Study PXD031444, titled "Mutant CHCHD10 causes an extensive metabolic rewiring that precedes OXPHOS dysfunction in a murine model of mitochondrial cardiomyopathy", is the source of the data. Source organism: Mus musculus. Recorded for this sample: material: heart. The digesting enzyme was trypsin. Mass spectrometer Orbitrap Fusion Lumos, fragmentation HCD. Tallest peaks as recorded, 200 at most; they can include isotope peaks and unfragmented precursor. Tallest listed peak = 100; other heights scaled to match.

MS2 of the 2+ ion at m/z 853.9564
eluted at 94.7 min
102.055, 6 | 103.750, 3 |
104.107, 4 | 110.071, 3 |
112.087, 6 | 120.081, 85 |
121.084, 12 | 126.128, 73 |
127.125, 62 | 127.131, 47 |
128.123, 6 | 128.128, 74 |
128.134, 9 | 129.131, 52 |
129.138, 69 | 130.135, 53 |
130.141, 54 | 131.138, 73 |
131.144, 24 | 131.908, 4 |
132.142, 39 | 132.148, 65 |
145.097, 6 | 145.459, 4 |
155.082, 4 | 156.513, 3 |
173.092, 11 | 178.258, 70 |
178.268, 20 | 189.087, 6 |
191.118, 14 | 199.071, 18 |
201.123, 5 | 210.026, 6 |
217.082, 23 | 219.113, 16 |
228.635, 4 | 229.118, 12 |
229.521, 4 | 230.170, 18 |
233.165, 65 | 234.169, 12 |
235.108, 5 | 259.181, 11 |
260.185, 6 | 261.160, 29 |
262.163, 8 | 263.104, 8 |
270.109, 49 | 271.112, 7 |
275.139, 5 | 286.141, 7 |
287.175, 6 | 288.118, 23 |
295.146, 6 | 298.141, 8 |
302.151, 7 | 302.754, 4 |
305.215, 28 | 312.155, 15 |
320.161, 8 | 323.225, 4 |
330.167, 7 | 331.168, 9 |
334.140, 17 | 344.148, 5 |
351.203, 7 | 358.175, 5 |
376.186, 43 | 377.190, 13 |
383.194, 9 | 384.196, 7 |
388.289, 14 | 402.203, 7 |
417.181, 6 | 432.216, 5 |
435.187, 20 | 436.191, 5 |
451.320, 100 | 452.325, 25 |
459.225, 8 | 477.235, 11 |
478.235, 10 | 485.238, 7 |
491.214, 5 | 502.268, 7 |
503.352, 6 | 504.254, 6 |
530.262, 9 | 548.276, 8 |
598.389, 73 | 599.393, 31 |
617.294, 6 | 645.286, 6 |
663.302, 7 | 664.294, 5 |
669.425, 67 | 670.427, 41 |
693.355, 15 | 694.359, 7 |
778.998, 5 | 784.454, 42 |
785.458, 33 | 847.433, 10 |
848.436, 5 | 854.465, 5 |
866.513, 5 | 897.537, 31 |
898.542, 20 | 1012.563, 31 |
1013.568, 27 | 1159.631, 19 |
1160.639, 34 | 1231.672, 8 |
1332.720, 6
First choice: FLDTAFDLDAFK[+304.2071], 0.99
Molecular formula: C75[13C]7H120N14[15N]2O23 | Calculated monoisotopic mass: 1705.8888 Da | Mass error: +5.5 ppm | Bonds covered: 10 of 11 | Taxon: Mus musculus
Peak labels: y1 (451.32), immonium F (120.08), tag reporter (128.13), tag reporter (126.13), y2 (598.39), tag reporter (131.14), tag reporter (129.14), y3 (669.43), a2 (233.17), tag reporter (132.15), tag reporter (127.13), tag reporter (130.14), tag reporter (130.14), tag reporter (129.13), internal DTA-H2O (270.11), tag reporter (127.13), b3 (376.19), y4 (784.45), y3 isotope (670.43), tag reporter (132.14), y4 isotope (785.46), y6 (1012.56), y5 (897.54), y2 isotope (599.39), b2 (261.16), cleaved tag (305.22), y6 isotope (1013.57), y1 isotope (452.33), tag reporter (131.14), internal DT (217.08), internal DTA (288.12), internal DTAF (435.19), y5 isotope (898.54), y7 (1159.63), internal DT-H2O (199.07), internal AFD (334.14), internal AF (219.11), internal LDT-H2O (312.16), internal AF-CO (191.12), b3 isotope (377.19), immonium F isotope (121.08), a2 isotope (234.17), internal LD (229.12), internal TA (173.09), b4 (477.24), b5-H2O (530.26), tag reporter (128.13), internal TAF (320.16), b5 (548.28), b2 isotope (262.16), internal FD (263.10), b4-H2O (459.23), internal TAF-H2O (302.15), internal DTA-H2O isotope (271.11), internal LDT (330.17), internal TA-CO (145.10), tag reporter (128.12), internal DT-CO (189.09), b3-H2O (358.18), internal DTAF isotope (436.19), internal DLD (344.15), internal FD-CO (235.11), internal FDLD (491.21), internal LD-CO (201.12), internal TA-H2O (155.08)